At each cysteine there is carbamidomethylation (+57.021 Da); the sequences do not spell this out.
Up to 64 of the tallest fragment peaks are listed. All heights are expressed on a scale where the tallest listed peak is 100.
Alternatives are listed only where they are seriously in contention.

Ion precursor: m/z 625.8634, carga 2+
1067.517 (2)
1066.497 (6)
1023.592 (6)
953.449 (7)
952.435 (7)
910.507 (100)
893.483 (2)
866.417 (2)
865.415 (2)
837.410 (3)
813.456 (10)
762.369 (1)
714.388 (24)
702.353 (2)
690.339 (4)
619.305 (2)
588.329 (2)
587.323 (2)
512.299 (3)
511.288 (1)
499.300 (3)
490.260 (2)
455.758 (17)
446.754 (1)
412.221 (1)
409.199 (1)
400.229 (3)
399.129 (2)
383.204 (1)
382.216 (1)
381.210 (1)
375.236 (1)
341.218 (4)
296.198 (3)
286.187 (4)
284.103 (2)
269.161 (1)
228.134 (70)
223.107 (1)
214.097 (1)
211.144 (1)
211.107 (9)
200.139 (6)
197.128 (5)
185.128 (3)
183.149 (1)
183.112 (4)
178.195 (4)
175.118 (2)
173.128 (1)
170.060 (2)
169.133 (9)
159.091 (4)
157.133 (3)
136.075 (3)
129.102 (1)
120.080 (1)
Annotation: 169.133 is int(PV-CO) | 183.149 is int(IP-CO) | 197.128 is int(PV) | 200.139 is a2 | 211.107 is b2-NH3 | 211.144 is int(IP) | 228.134 is b2 | 269.161 is y2-NH3 | 286.187 is y2 | 341.218 is b3 | 382.216 is y3-H2O | 383.204 is y3-NH3 | 400.229 is y3 | 412.221 is int(PVSQ) | 446.754 is y8-H2O++ | 455.758 is y8++ | 499.300 is y4 | 511.288 is int(PVSQV) | 512.299 is y9++ | 714.388 is y6 | 813.456 is y7 | 893.483 is y8-NH3 | 910.507 is y8 | 1023.592 is y9
Best candidate: LNIPVSQVNPR[Methyl]
Confidence: more likely than not, 70%
Next best: -

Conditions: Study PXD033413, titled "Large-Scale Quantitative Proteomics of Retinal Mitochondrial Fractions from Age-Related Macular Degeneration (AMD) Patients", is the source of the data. Taxonomy: Homo sapiens. Protease for the digest: trypsin. MS instrument: Orbitrap Fusion Lumos.